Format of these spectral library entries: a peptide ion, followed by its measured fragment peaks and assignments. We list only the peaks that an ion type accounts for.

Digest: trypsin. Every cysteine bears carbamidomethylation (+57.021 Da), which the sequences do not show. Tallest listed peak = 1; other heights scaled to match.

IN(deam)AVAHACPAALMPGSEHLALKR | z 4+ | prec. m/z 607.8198
(104.053, 0.057) = imm M
(110.071, 0.132) = imm H
(175.119, 0.182) = y1
(240.133, 0.133) = internal PAA
(298.210, 0.041) = internal LAL
(353.216, 0.148) = internal PAAL
(381.212, 0.069) = b4-H2O
(419.698, 0.042) = b8++
(487.333, 0.072) = y4
(505.789, 0.075) = y9++
(554.316, 1.000) = y10++
(600.417, 0.135) = y5
(619.834, 0.139) = y11++
(703.378, 0.047) = y13-NH3++
(737.478, 0.115) = y6
(772.389, 0.052) = y22+++
(838.387, 0.069) = b8
(953.548, 0.047) = y8
(1010.573, 0.057) = y9
(1011.577, 0.062) = y9 M+1
(1077.508, 0.199) = b11
(1107.624, 0.741) = y10
Match probability: 90%

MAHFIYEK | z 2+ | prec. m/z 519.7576
(102.055, 0.111) = imm E
(104.053, 0.113) = imm M
(110.071, 1.000) = imm H
(120.081, 0.102) = imm F
(129.102, 0.802) = y1-H2O
(130.086, 0.443) = y1-NH3
(136.076, 0.601) = imm Y
(147.113, 0.745) = y1
(175.090, 0.324) = a2
(258.144, 0.304) = y2-H2O
(276.155, 0.239) = y2
(322.132, 0.086) = b3-H2O
(340.144, 0.561) = b3
(356.171, 0.212) = internal AHF
(398.216, 0.084) = internal HFI
(418.718, 0.749) = y6++
(424.224, 0.075) = internal FIY
(439.218, 0.422) = y3
(454.235, 0.253) = y7++
(487.211, 0.423) = b4
(552.299, 0.395) = y4
(561.280, 0.115) = internal HFIY
(600.292, 0.218) = b5
(699.369, 0.552) = y5
(763.356, 0.072) = b6
(836.427, 0.101) = y6
(907.465, 0.101) = y7
Match probability: 99%